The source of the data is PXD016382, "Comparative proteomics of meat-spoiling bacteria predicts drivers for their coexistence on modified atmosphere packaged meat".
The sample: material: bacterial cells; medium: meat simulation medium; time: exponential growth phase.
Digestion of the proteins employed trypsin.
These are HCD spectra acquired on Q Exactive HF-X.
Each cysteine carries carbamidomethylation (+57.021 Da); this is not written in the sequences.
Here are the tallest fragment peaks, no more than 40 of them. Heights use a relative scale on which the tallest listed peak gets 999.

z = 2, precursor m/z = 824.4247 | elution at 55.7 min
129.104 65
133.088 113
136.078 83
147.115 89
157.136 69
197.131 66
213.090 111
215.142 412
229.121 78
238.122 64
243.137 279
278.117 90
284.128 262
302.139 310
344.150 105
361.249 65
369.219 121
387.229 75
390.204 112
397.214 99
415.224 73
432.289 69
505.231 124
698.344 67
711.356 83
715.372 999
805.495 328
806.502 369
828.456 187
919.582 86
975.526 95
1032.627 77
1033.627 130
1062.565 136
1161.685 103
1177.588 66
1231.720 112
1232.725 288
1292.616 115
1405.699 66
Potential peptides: {"EILDDSFIPIDNEK": 0.99}
Modified residues: none; Formula: C73H114N16O27; Calculated mass: 1646.8039 Da; Precursor error: +18.7 ppm; Share of listed intensity explained: 48%; Cleavages seen: 10 of 13; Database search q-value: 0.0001; Protein: L-lactate dehydrogenase (ldh, A0A291KJK3); Position in protein: 304-317; Organism: Brochothrix thermosphacta
Fragment assignments: y1+ +K = 147.115; y3+ +NE = 390.204; y4+ +D = 505.231; y6+ +PI = 715.372; y7+ +I = 828.456; y8+ +F = 975.526; y9+ +S = 1062.565; y10+ +D = 1177.588; y11+ +D = 1292.616; y12+ +L = 1405.699; b2+ +EI = 243.137; y1-H2O+ = 129.104; y6-NH3+ = 698.344; a2+ = 215.142; int(LD) = 229.121; int(LDD) = 344.150
Probably mixed in: ETAIAQNIPYLATIK/2 at m/z 823.47, with b3+ = 302.139; y3+ = 361.249; b4+ = 415.224; y4+ = 432.289; y7+ = 805.495; y9+ = 1032.627; y11+ = 1231.720